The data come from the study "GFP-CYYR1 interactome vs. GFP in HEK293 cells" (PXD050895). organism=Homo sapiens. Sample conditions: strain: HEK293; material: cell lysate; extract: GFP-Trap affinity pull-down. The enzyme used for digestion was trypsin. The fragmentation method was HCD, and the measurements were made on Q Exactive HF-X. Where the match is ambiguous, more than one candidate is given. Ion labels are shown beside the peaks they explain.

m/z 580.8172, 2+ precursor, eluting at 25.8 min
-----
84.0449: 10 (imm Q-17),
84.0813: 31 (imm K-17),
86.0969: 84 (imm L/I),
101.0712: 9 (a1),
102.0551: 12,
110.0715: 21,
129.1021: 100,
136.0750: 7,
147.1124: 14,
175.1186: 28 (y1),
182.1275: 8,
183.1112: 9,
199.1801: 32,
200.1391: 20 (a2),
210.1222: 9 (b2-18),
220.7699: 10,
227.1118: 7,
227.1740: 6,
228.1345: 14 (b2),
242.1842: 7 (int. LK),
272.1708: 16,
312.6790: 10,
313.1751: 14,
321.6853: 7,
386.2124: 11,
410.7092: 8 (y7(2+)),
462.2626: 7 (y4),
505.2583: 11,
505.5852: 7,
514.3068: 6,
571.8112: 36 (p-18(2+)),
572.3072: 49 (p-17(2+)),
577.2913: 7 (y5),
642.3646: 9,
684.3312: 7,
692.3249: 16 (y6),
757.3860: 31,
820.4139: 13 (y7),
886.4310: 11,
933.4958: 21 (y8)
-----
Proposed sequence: QVLKDDSLSR (firm, 99%)
Formula: C48H85N15O18
Calculated monoisotopic mass: 1159.6197 Da
Precursor mass error: +0.1 ppm
Explained intensity: 50%
Bonds covered: 6 of 9
Observed mass: 1159.620 Da
Order not shown by the fragments: Q1-V2, S7-S9
Probably co-isolated: LLKEQEIEDQKNPR, 3+, precursor 580.65. Ions: 227.1740: b2, 272.1708: y2, 386.2124: y3, 514.3068: y4, 642.3646: y5, 886.4310: y7